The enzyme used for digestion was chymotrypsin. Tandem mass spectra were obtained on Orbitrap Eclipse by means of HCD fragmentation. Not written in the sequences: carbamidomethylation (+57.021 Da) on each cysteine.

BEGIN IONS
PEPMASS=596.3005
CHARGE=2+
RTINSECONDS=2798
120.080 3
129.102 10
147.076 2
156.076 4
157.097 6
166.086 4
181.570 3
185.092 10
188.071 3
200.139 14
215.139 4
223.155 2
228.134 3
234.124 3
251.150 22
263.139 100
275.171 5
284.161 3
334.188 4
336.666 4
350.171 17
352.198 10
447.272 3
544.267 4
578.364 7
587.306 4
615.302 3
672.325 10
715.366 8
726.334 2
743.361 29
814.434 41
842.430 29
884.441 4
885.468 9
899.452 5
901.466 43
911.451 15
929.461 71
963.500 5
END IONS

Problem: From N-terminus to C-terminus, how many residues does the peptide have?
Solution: It contains 11 residues.

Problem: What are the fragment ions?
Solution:
166.086: y1 +F
263.139: y2 +P
350.171: y3 +S
544.267: b4
615.302: b5 +A
672.325: b6 +G
336.666: b6++
743.361: b7 +A
842.430: b8 +V
929.461: b9 +S
726.334: b7-NH3
911.451: b9-H2O
587.306: a5
715.366: a7
814.434: a8
901.466: a9
157.097: int SP-CO
185.092: int SP
228.134: int GAV
284.161: int VSP
120.080: imm. F

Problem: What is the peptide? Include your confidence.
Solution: RMQQAGAVSPF (99%)

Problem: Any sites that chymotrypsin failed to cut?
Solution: None present.

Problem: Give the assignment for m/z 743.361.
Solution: mz=743.361; ion=b7; description=the first 7 residues (RMQQAGA), charge 1+